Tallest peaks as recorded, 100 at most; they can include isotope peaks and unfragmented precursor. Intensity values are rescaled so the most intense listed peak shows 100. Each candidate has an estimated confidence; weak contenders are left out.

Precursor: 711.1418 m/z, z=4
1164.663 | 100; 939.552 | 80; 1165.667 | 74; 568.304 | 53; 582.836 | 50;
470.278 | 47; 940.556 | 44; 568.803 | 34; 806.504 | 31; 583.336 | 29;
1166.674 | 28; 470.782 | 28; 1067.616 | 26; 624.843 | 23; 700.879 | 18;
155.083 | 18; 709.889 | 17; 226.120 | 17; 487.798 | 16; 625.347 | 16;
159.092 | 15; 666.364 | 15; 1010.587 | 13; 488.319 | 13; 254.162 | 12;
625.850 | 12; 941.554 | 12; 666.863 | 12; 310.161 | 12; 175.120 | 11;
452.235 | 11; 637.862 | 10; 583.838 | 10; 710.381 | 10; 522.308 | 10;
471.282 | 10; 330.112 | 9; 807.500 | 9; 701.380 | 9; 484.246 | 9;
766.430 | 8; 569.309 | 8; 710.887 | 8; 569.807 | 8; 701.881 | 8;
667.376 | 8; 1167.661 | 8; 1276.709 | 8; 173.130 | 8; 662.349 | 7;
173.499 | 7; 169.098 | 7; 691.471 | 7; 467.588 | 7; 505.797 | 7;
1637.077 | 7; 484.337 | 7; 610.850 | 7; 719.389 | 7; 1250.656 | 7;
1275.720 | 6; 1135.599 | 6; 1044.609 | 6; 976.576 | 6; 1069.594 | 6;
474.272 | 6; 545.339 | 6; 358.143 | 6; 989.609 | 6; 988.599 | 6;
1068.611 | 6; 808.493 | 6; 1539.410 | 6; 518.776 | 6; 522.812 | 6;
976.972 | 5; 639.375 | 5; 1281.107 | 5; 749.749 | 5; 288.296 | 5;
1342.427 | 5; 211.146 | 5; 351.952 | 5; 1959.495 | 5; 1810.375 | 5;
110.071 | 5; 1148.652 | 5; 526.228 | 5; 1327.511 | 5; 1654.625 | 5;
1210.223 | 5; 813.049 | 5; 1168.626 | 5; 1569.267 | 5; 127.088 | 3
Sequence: RPKPLVDPAC(+58.01)ITSIQPGAPK(+226.08)TIVR
Assignment confidence: very likely
Calculated mass: 2840.5405 Da; Error: -0.8 ppm; Intensity explained: 72%; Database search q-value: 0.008; Protein's organism: Homo sapiens; Observed mass: 2840.538 Da; Order taken from the database: R1-P2, K3-V6, P8-A9, T12-Q15, P19-K20, T21-V23
Peak identities:
  127.088 internal-PG-CO
  155.083 internal-PG
  169.098 internal-PA
  175.120 y1
  211.146 internal-PL
  226.120 internal-QP
  254.162 b2
  330.112 internal-PAC(+58.01)
  452.235 internal-PK(+226.08)
  470.278 y6 2+
  470.782 y6 2+ M+1
  471.282 y6 2+ M+2
  487.798 b9 2+
  488.319 y4
  505.797 y7 2+
  568.304 b10 2+
  568.803 b10 2+ M+1
  569.309 b10 2+ M+2
  569.807 b10 2+ M+3
  582.836 y9 2+
  583.336 y9 2+ M+1
  583.838 y9 2+ M+2
  624.843 b11 2+
  625.347 b11 2+ M+1
  625.850 b11 2+ M+2
  637.862 y10-H2O 2+
  666.364 b12-H2O 2+
  666.863 b12-H2O 2+ M+1
  691.471 b6
  766.430 b14-H2O 2+
  806.504 b7
  807.500 b7 M+1
  939.552 y6
  940.556 y6 M+1
  941.554 y6 M+2
  1010.587 y7
  1067.616 y8
  1068.611 y8 M+1
  1135.599 b10
  1164.663 y9
  1165.667 y9 M+1
  1166.674 y9 M+2
  1168.626 b20-H2O 2+

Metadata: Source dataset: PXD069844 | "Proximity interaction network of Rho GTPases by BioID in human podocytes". Sample: Homo sapiens. Conditions of this sample: material: immortalized podocytes, streptavidin pulldown; treatment: BioID bait Cdc42; genotype: nucleotide-free mutant. Digest: trypsin. Source instrument: Orbitrap Fusion.